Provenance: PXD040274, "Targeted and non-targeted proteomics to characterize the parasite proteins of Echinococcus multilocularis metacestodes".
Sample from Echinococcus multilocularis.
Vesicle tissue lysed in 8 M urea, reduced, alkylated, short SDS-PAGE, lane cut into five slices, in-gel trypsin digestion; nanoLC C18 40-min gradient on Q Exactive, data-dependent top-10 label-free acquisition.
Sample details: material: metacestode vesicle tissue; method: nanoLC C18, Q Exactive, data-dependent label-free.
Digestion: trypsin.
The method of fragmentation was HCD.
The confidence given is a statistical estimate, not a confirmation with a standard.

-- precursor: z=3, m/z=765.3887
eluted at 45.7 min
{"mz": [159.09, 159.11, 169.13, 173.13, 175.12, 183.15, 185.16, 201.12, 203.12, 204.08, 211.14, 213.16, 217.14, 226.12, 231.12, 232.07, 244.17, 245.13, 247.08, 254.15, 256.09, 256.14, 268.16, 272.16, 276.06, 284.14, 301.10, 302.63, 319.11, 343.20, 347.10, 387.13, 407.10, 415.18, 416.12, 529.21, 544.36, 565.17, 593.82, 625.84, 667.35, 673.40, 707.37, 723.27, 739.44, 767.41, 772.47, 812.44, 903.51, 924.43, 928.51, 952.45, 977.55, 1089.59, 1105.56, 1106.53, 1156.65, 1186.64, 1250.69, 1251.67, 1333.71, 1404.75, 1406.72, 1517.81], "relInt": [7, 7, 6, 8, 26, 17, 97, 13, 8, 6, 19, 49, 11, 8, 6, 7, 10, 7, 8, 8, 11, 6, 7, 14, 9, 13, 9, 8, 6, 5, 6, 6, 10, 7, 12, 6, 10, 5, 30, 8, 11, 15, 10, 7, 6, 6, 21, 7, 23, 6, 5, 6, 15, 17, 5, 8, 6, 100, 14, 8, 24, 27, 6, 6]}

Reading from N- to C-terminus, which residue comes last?
R = arginine.

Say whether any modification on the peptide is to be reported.
Yes, carbamidomethylation on C5.

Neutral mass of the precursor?
2293.144 Da, obtained as 3 × (m/z − 1.00728).

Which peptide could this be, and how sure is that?
VIMDC(cam)ASIAFPWMVEQLKR 99%

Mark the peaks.
159.09 imm W | 173.13 SI-CO internal | 175.12 y1 | 185.16 a2 | 201.12 SI internal | 203.12 MV-CO internal | 204.08 C(cam)A-CO internal | 213.16 b2 | 217.14 FP-CO internal | 231.12 MV internal | 232.07 C(cam)A internal | 245.13 FP internal | 247.08 MD internal | 254.15 ASI-H2O internal | 256.14 PW-CO internal | 272.16 ASI internal | 276.06 DC(cam) internal | 284.14 PW internal | 301.10 C(cam)AS-H2O internal | 319.11 C(cam)AS internal | 343.20 ASIA internal | 347.10 DC(cam)A internal | 407.10 MDC(cam) internal | 544.36 y4 | 593.82 y9 2+ | 667.35 y10 2+ | 673.40 y5 | 772.47 y6 | 903.51 y7 | 1089.59 y8 | 1186.64 y9 | 1333.71 y10 | 1404.75 y11

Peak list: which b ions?
b2.

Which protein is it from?
Peptidase s8 s53 subtilisin kexin sedolisin (EmuJ_000166800, A0A087W013), residues 1672 to 1690.

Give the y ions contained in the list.
y1, y4, y5, y6, y7, y8, y9, y10 and y11.